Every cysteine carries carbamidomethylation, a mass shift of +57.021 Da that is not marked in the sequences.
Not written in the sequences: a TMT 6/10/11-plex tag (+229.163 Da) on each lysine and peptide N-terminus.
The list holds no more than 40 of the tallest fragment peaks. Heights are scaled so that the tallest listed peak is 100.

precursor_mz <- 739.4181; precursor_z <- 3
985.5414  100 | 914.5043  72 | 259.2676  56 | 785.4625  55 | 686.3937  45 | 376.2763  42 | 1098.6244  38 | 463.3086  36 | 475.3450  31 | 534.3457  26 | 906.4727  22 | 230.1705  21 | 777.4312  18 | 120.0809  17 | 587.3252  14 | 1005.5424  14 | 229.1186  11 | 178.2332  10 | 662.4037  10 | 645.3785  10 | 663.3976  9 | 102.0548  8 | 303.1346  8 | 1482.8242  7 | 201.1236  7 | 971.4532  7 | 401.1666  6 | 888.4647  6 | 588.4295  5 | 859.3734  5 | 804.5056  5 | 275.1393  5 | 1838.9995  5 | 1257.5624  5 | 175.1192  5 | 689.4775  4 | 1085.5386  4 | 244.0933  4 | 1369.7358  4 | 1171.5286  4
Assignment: LDEVVEALIVEDQASK, 99%
Mods: only the fixed ones | Formula: C92[13C]8H168N20[15N]2O33 | Error: -1.3 ppm | Intensity explained: 74% | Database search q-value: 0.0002 | Protein match: Peptide chain release factor 1 (prfA, P45872) | Location: 335-350 | Species: Bacillus subtilis | Residues whose order the peaks leave open: L1-E3
Peak assignments:
- 102.0548: imm E
- 201.1236: internal EV-CO
- 229.1186: internal EV
- 230.1705: intact tag
- 244.0933: internal DQ
- 376.2763: y1
- 463.3086: y2
- 534.3457: y3
- 587.3252: b3
- 645.3785: y4-NH3
- 662.4037: y4
- 686.3937: b4
- 777.4312: y5
- 785.4625: b5
- 888.4647: y6-H2O
- 906.4727: y6
- 914.5043: b6
- 985.5414: b7
- 1005.5424: y7
- 1098.6244: b8

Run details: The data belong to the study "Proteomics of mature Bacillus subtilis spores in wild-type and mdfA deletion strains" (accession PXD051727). Organism: Bacillus subtilis PY79. The sample: strain: PY79; material: mature spores; extract: high pH reversed-phase peptide fraction; fraction: 1. Enzyme used for proteolysis: trypsin. Spectra from Orbitrap Fusion.